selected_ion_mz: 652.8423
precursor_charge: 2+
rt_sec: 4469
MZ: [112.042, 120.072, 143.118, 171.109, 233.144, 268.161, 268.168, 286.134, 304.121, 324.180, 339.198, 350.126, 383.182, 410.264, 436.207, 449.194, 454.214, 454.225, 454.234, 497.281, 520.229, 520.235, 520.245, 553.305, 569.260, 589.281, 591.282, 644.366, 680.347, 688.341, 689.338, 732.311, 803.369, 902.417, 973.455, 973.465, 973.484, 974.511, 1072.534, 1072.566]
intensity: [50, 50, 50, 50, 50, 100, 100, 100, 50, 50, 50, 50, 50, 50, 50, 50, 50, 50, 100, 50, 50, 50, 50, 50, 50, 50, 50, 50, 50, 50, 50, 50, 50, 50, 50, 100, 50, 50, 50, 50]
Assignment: AVDPAVADYAVIT
Probability: 0.99
Runners-up: none in contention
Elemental formula: C59H93N13O20
Theoretical neutral mass: 1303.6660 Da
Error: +3.1 ppm
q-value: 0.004
Measured neutral mass: 1303.670 Da
Stretches of unproven order: A1-D3, P4-A5, A7-Y9, I12-T13
Peak assignments: 268.17 int. PAV, 286.13 b3, 454.23 b5, 973.47 b10, 143.12 a2, 553.31 b6, 902.42 b9, 1072.53 b11

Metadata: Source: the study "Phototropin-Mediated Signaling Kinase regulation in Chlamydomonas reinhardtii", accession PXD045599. The sample is from Chlamydomonas reinhardtii. Digest: trypsin. Recorded on TripleTOF 5600.